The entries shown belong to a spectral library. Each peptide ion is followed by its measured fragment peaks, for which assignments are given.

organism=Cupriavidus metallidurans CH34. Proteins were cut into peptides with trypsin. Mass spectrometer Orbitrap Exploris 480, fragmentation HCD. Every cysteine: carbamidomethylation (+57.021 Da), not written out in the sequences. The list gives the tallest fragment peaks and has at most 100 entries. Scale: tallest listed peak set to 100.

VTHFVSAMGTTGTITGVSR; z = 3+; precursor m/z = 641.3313
152.160	10
166.063	10
175.119	27 <y1>
187.145	12
195.076	16
198.577	10
211.815	11
213.088	11
227.104	15
251.151	17
285.134	16 <int HF>
288.202	37
297.155	17
320.173	16 <b3-H2O>
338.183	23 <b3>
380.197	11
380.453	11
398.218	26
418.244	27 <y4>
419.231	20
427.917	10
440.230	11
457.256	11 <a4>
485.252	20 <b4>
519.287	100 <y5>
528.782	30
587.296	12
596.381	15
615.272	22
632.369	31 <y6>
686.323	15
695.333	16
725.374	15
733.420	24 <y7>
742.378	18 <b7>
772.433	14 <y8-H2O>
790.439	50 <y8>
799.409	20
814.338	14
873.462	19 <y9-H2O>
883.449	39
884.465	36
885.455	14
891.486	19 <y9>
1030.498	16
1031.502	18 <b10>
Reliability: confident, 99%

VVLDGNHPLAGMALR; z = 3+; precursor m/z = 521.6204
169.097	5
170.093	13
171.149	65 <a2>
173.128	5
175.119	16 <y1>
178.134	6
183.150	5
185.164	5
186.123	4
199.145	22 <b2>
199.180	20
218.097	8
227.176	9
229.119	6 <int LD>
233.163	5
233.986	5
235.116	4 <int HP>
244.166	5
260.195	6
261.156	10
309.130	5 <int GNH>
316.739	4
360.226	4
379.137	5
385.264	4
424.157	12 <int DGNH>
474.263	4
509.247	15
537.241	13
547.301	9 <y5>
559.788	4
569.310	5
571.266	4
574.318	5
618.332	12 <y6>
626.321	14 <y12 2+>
628.726	4
644.360	6
674.355	7
682.858	9 <y13 2+>
683.360	11 <y13 2+ isotope>
703.363	5
731.423	10 <y7>
816.444	22
828.475	100 <y8>
929.529	8
965.530	8 <y9>
Reliability: confident, 99%